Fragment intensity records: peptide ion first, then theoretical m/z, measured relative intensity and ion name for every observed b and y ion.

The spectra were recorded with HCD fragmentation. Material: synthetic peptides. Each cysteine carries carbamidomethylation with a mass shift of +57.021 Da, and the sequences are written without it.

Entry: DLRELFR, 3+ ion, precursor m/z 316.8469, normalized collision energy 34
161.597 30 y2(2+)
175.119 639 y1
218.139 20 y3(2+)
322.187 999 y2
360.711 519 y5(2+)
385.219 160 b3
417.253 220 y6(2+)
435.271 190 y3
514.262 100 b4
564.314 180 y4

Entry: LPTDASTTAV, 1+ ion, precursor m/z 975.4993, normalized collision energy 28
189.123 20 y2
211.144 141 b2
290.171 40 y3
312.192 111 b3
391.219 40 y4
427.219 494 b4
478.251 61 y5
498.256 999 b5
585.288 555 b6
664.315 30 y7
686.336 313 b7
765.362 30 y8
787.383 343 b8
858.420 545 b9
862.415 293 y9

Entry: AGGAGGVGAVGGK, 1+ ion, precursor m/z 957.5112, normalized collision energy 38
129.066 40 b2
147.113 150 y1
186.087 160 b3
204.134 300 y2
257.124 140 b4
261.156 999 y3
314.146 190 b5
360.224 669 y4
431.261 280 y5
470.236 150 b7
488.283 669 y6
527.257 170 b8
587.351 120 y7
598.294 180 b9
644.373 90 y8
701.394 120 y9
829.453 40 y11

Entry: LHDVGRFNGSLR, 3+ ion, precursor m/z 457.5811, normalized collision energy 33
175.119 110 y1
233.126 50 b4(2+)
251.150 200 b2
288.203 10 y2
366.177 40 b3
432.257 30 y4
453.749 80 y8(2+)
503.283 539 y9(2+)
546.299 40 y5
560.797 999 y10(2+)
629.326 130 y11(2+)
693.368 50 y6

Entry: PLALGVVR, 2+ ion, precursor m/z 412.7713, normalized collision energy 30
175.119 90 y1
211.144 240 b2
274.187 10 y2
282.181 160 b3
373.256 10 y3
395.265 10 b4
430.277 210 y4
543.361 250 y5
614.398 999 y6
727.482 440 y7

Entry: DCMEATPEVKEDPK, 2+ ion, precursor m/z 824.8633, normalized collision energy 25
147.113 18 y1
244.166 999 y2
276.065 182 b2
407.105 91 b3
488.235 18 y4
536.148 109 b4
607.185 73 b5
616.330 54 y5
621.814 36 y11(2+)
687.334 91 y12(2+)
708.233 127 b6
715.398 36 y6
767.350 91 y13(2+)
941.494 454 y8
1042.542 182 y9
1113.579 182 y10
1242.621 127 y11
1290.534 36 b11
1373.662 54 y12
1405.561 799 b12